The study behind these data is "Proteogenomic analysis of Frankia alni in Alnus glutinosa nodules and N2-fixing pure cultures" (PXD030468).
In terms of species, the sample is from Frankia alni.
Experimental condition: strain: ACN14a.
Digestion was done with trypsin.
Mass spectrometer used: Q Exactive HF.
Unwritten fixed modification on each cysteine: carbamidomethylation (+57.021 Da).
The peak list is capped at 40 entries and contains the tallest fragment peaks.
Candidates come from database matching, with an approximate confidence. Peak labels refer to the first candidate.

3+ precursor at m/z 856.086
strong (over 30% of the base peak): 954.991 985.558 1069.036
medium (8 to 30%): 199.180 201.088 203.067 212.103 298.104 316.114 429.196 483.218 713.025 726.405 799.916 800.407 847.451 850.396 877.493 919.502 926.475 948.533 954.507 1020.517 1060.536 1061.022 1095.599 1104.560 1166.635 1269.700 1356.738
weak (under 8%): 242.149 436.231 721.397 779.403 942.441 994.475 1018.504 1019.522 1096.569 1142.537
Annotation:
y6+	721.397
y8+	877.493
y9+	948.533
y10+	1095.599
y11+	1166.635
y16++	847.451
y18++	954.507
y21++	1104.560
b3-H2O+	212.103
Peptide call: GTAEGNEDVLEDAVAFAGVSKYPAR
Confidence in the match: 90%
Calculated monoisotopic mass: 2565.2347 Da; Explained intensity: 19%; Source protein: NifU-like protein putative role in Fe-S cluster formation (FRAAL4558, Q0RH34); Protein's organism: Frankia alni; Order not fixed by the main ion series: G1-E4, G5-E7, D8-V9, L10-V14, G18-V19, S20-R25